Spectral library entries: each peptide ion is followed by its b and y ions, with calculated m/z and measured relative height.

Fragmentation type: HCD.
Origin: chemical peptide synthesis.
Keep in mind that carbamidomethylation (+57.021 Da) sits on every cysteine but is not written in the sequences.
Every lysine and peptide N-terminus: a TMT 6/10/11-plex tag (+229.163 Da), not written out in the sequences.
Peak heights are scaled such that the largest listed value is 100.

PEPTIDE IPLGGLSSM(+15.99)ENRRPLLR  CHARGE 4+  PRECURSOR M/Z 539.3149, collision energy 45
[175.12, 18] <y1>;
[288.20, 2] <y2>;
[308.87, 3] <y7(3+)>;
[327.72, 1] <y5(2+)>;
[343.25, 100] <b1>;
[351.88, 1] <y8(3+)>;
[440.31, 4] <b2>;
[462.80, 3] <y7(2+)>;
[498.34, 14] <y4>;
[553.39, 5] <b3>;
[610.41, 6] <b4>;
[654.44, 1] <y5>;
[667.43, 20] <b5>;
[780.52, 2] <b6>

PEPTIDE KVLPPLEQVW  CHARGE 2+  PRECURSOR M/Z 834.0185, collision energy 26
[205.10, 4] <y1>;
[304.17, 6] <y2>;
[432.22, 2] <y3>;
[553.89, 6] <b6(2+)>;
[587.43, 3] <b1>;
[618.41, 17] <b7(2+)>;
[682.44, 100] <b8(2+)>;
[686.50, 6] <b2>;
[731.97, 100] <b9(2+)>;
[771.40, 1] <y6>;
[799.58, 40] <b3>;
[868.46, 22] <y7>;
[896.63, 2] <b4>;
[981.54, 1] <y8>;
[1106.77, 5] <b6>;
[1235.81, 8] <b7>;
[1363.87, 5] <b8>

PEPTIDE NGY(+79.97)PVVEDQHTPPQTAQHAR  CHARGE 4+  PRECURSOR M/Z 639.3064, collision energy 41
[175.12, 14] <y1>;
[246.16, 7] <y2>;
[344.21, 12] <b1>;
[383.21, 13] <y3>;
[401.23, 50] <b2>;
[406.21, 6] <y7(2+)>;
[454.74, 10] <y8(2+)>;
[503.26, 14] <y9(2+)>;
[511.27, 17] <y4>;
[582.31, 17] <y5>;
[644.26, 100] <b3>;
[683.36, 19] <y6>;
[741.32, 6] <b4>;
[775.35, 2] <b11(2+)>;
[811.42, 7] <y7>;
[840.39, 29] <b5>;
[908.47, 16] <y8>;
[939.45, 4] <b6>;
[1005.52, 43] <y9>;
[1106.57, 5] <y10>;
[1183.52, 3] <b8>;
[1311.58, 3] <b9>

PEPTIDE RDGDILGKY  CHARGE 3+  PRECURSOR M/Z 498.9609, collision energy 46
[182.08, 4] <y1>;
[193.64, 3] <b1(2+)>;
[251.15, 9] <b2(2+)>;
[279.66, 3] <b3(2+)>;
[337.18, 100] <b4(2+)>;
[386.27, 6] <b1>;
[393.72, 4] <b5(2+)>;
[501.30, 3] <b2>;
[539.34, 6] <y2>;
[558.32, 6] <b3>;
[596.36, 33] <y3>;
[673.35, 38] <b4>;
[709.44, 11] <y4>;
[786.43, 7] <b5>;
[899.51, 3] <b6>;
[956.54, 7] <b7>

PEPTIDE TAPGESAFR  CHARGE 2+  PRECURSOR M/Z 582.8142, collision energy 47
[175.12, 100] <y1>;
[322.19, 11] <y2>;
[331.22, 75] <b1>;
[382.19, 2] <y7(2+)>;
[393.22, 9] <y3>;
[402.26, 82] <b2>;
[480.26, 34] <y4>;
[499.31, 2] <b3>;
[556.33, 20] <b4>;
[609.30, 2] <y5>;
[666.32, 6] <y6>;
[685.37, 24] <b5>;
[763.37, 17] <y7>;
[772.40, 14] <b6>;
[834.41, 7] <y8>;
[843.44, 4] <b7>

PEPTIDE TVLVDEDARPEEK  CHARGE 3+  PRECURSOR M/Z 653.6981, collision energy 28
[331.22, 2] <b1>;
[366.21, 4] <y4(2+)>;
[430.29, 4] <b2>;
[479.78, 100] <y6(2+)>;
[505.32, 4] <y2>;
[537.29, 5] <y7(2+)>;
[543.37, 4] <b3>;
[601.81, 16] <y8(2+)>;
[614.84, 7] <b9(2+)>;
[642.44, 4] <b4>;
[731.41, 7] <y4>;
[757.47, 7] <b5>;
[765.40, 2] <y11(2+)>;
[814.94, 2] <y12(2+)>;
[1001.54, 12] <b7>

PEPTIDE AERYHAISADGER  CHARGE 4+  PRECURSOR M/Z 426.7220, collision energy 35
[175.12, 24] <y1>;
[293.68, 10] <b3(2+)>;
[296.16, 10] <b5(3+)>;
[301.21, 1] <b1>;
[304.16, 3] <y2>;
[319.84, 1] <b6(3+)>;
[361.18, 50] <y3>;
[375.21, 6] <b4(2+)>;
[386.55, 2] <b8(3+)>;
[430.25, 20] <b2>;
[443.74, 100] <b5(2+)>;
[476.21, 25] <y4>;
[479.26, 57] <b6(2+)>;
[535.80, 7] <b7(2+)>;
[547.25, 14] <y5>;
[579.32, 5] <b8(2+)>;
[586.35, 2] <b3>;
[634.28, 33] <y6>;
[747.36, 2] <y7>;
[749.41, 3] <b4>;
[886.47, 2] <b5>;
[957.51, 1] <b6>

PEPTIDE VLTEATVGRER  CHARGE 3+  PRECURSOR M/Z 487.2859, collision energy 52
[175.12, 59] <y1>;
[259.15, 1] <y4(2+)>;
[304.16, 12] <y2>;
[308.68, 3] <y5(2+)>;
[329.24, 100] <b1>;
[359.20, 2] <y6(2+)>;
[394.72, 3] <y7(2+)>;
[442.32, 48] <b2>;
[459.24, 3] <y8(2+)>;
[460.26, 7] <y3>;
[517.28, 3] <y4>;
[543.37, 22] <b3>;
[616.35, 2] <y5>;
[672.41, 15] <b4>;
[717.40, 1] <y6>;
[743.45, 3] <b5>

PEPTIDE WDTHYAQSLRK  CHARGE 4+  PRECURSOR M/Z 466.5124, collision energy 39
[323.23, 2] <y3(2+)>;
[366.75, 3] <y4(2+)>;
[376.28, 16] <y1>;
[385.20, 9] <b4(2+)>;
[411.24, 15] <y8(3+)>;
[416.25, 7] <b1>;
[430.78, 7] <y5(2+)>;
[444.92, 4] <y9(3+)>;
[466.30, 61] <y6(2+)>;
[502.25, 2] <b6(2+)>;
[531.28, 63] <b2>;
[547.83, 100] <y7(2+)>;
[616.36, 8] <y8(2+)>;
[632.32, 27] <b3>;
[666.88, 2] <y9(2+)>;
[724.40, 3] <y10(2+)>;
[769.38, 4] <b4>